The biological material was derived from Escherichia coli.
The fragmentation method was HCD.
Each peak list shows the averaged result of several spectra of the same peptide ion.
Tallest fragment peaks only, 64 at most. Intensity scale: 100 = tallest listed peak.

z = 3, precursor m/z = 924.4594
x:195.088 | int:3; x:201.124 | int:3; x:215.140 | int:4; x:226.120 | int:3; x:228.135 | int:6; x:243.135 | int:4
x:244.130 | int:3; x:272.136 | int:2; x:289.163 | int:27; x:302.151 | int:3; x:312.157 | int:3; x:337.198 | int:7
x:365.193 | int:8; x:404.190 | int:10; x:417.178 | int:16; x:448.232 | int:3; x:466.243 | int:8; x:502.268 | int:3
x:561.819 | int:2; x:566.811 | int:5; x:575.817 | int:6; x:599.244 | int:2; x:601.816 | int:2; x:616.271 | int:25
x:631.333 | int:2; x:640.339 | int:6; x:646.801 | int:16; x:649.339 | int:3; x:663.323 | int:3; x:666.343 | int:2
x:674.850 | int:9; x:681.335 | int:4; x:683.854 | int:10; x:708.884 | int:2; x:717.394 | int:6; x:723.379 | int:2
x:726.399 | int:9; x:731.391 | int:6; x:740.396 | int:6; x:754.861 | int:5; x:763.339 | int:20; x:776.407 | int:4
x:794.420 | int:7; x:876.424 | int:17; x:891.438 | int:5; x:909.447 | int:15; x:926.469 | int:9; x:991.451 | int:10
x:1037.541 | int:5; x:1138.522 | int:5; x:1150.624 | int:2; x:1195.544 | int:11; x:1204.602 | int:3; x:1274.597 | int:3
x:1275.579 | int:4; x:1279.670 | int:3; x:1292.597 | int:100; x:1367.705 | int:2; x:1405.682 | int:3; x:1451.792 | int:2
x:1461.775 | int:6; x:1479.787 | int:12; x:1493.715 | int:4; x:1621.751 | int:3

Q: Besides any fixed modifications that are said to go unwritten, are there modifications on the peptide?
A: Modifications to report: none.

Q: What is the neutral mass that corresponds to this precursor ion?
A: The value is 2770.356 Da, the product of (m/z − 1.00728) and 3.

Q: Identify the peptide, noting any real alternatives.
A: GLGHTGGTLDKLESIPGFDIFPDDNR - 0.99

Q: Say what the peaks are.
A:
195.088 GH internal
201.124 SI internal
215.140 TL internal
228.135 b3
243.135 LE internal
244.130 DK internal
272.136 y2-NH3
289.163 y2
302.151 PGF internal
337.198 a4
365.193 b4
404.190 y3
417.178 PGFD internal
448.232 b5-H2O
466.243 b5
566.811 b12-H2O(2+)
575.817 b12(2+)
599.244 y5-NH3
616.271 y5
631.333 b13-H2O(2+)
640.339 b13(2+)
646.801 y11(2+)
663.323 b8-H2O
674.850 b14-H2O(2+)
681.335 b8
683.854 b14(2+)
731.391 b15-H2O(2+)
740.396 b15(2+)
763.339 y6
776.407 b9-H2O
794.420 b9
876.424 y7
891.438 b10-H2O
909.447 b10
991.451 y8
1037.541 b11
1138.522 y9
1150.624 b12
1195.544 y10
1274.597 y11-H2O
1275.579 y11-NH3
1279.670 b13
1292.597 y11
1405.682 y12
1451.792 a15
1461.775 b15-H2O
1479.787 b15
1621.751 y14